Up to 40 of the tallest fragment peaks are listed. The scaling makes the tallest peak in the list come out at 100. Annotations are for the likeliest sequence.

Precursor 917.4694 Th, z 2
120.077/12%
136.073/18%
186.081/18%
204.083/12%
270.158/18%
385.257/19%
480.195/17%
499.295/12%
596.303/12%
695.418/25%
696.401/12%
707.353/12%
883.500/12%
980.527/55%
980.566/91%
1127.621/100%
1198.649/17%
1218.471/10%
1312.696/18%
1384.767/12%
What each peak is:
m/z 385.257: y3 +PLR
m/z 499.295: y4 +N
m/z 695.418: y6 +PV
m/z 883.500: y8 +ST
m/z 980.566: y9 +P
m/z 1127.621: y10 +F
m/z 1198.649: y11 +A
m/z 1312.696: y12 +N
m/z 596.303: int PSTPVN
m/z 136.073: immonium Y
Candidate: SSIYANAFPSTPVNPLR
Posterior probability: 0.99
Mods: none
Theoretical neutral mass: 1832.9421 Da
Error: -9.7 ppm
Explained intensity: 64%
Backbone bonds with an ion: 8 of 16
Neutral mass: 1832.924 Da
Order taken from the database: S1-A5, S10-T11, P12-V13, P15-R17

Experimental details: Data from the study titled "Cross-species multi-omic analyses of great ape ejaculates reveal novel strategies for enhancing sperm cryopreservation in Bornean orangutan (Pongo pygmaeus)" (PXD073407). The study's record names Pan troglodytes and Pongo pygmaeus. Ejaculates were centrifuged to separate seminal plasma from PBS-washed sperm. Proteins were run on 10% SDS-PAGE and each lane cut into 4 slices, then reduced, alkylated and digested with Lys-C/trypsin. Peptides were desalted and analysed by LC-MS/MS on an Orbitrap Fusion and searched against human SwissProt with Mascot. Conditions of this sample: material: seminal plasma. Protein digestion was performed with trypsin. Spectra from Orbitrap Fusion.